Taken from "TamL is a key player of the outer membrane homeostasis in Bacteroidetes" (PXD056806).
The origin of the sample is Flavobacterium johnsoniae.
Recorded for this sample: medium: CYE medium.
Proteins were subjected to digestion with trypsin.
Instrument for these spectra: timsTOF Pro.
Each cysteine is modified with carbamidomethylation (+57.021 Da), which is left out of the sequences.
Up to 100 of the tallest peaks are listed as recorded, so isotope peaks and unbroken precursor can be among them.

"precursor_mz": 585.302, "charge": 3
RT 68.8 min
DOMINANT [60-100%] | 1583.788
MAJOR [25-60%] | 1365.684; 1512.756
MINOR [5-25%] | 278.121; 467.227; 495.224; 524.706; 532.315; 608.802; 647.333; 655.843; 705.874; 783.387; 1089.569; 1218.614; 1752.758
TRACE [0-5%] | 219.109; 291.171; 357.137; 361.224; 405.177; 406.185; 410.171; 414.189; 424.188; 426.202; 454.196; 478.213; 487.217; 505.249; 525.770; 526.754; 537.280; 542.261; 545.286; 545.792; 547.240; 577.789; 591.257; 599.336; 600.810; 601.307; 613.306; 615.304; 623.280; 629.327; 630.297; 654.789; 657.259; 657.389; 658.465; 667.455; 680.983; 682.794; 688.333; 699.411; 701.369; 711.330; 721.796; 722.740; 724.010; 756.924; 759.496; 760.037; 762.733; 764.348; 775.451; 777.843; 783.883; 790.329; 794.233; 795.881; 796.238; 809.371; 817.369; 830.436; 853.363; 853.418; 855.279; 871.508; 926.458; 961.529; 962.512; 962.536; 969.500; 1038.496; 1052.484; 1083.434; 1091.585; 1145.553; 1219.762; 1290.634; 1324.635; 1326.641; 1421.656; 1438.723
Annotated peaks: 405.18 -> int FEQ, 424.19 -> int FFE, 495.22 -> int AFFE, 532.32 -> y5, 545.29 -> y9++, 545.79 -> y9++ iso1, 591.26 -> int FEQW, 600.81 -> y10-H2O++, 601.31 -> y10-NH3++, 629.33 -> y6-H2O, 647.33 -> y6, 783.39 -> y13-H2O++, 783.88 -> y13-H2O++ iso1, 795.88 -> b14-NH3++, 1089.57 -> y9, 1218.61 -> y10, 1365.68 -> y11, 1512.76 -> y12, 1583.79 -> y13
Likeliest peptide: AVAFFEQWKDNSALK
How sure: 99%
Modifications: none
Formula: C82H120N20O23
Theoretical neutral mass: 1752.8835 Da
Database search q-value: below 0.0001
Taxon: Flavobacterium johnsoniae